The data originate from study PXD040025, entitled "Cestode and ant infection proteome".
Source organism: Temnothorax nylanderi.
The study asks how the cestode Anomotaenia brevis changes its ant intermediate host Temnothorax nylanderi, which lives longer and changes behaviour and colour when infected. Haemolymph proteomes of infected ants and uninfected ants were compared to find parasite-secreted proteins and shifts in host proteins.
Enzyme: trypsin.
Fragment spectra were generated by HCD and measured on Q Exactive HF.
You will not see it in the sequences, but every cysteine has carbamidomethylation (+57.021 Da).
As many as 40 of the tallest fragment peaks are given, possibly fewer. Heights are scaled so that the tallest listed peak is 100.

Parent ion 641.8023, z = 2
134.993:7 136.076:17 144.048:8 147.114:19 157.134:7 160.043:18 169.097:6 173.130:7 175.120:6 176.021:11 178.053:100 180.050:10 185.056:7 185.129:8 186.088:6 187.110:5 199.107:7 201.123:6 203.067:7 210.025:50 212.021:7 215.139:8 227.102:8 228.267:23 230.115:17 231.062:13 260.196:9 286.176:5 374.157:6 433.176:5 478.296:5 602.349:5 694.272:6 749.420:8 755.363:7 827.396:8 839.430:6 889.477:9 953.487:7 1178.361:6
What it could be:
  DDVNDVM[Oxidation]AFIK: very likely, 90%
Modifications: oxidation on M7 | Calculated monoisotopic mass: 1281.5911 Da | Precursor mass error: -0.8 ppm | Bond coverage: 6 of 10 | From protein: Fructose-1,6-bisphosphatase isozyme 2 (LOC112458978, A0A6J1QB95) | Protein positions: 325-335 | Observed mass: 1281.590 Da | Stretches of unproven order: D5-M7, A8-F9
Explained peaks:
m/z 147.114: y1 +K
m/z 260.196: y2 +I
m/z 478.296: y4 +AF
m/z 839.430: y7 +DVM[Oxidation]
m/z 953.487: y8 +N
m/z 231.062: b2 +DD
m/z 889.477: y8-CH4SO
m/z 203.067: a2